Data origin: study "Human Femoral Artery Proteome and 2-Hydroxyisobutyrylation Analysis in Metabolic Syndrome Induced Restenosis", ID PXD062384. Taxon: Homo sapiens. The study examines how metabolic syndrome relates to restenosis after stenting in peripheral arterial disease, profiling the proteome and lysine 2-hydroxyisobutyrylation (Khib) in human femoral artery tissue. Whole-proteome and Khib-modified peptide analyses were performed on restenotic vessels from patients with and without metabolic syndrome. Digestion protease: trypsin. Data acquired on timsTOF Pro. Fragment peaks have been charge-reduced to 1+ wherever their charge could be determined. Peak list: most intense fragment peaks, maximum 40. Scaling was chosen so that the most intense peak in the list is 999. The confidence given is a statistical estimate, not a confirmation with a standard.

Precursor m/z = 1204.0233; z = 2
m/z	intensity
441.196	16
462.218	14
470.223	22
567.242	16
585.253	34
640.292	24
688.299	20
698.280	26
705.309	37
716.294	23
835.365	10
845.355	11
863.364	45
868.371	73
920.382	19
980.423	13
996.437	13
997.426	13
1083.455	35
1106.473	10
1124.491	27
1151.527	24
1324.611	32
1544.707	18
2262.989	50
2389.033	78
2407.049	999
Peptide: DDM[Oxidation]SRTLLAMSSSQDSC[Carbamidomethyl]ISMR
Posterior probability: 55%
Alternative assignments: DDMSRTLLAM[Oxidation]SSSQDSC[Carbamidomethyl]ISMR (confidence 5%); something else (confidence 40%)
These differ only in where the modification sits.
Assignments for the first candidate:
567.24	b10-NH3++
835.37	b7
868.37	y7
996.44	y8
1083.46	y9
1324.61	b12
2407.05	prec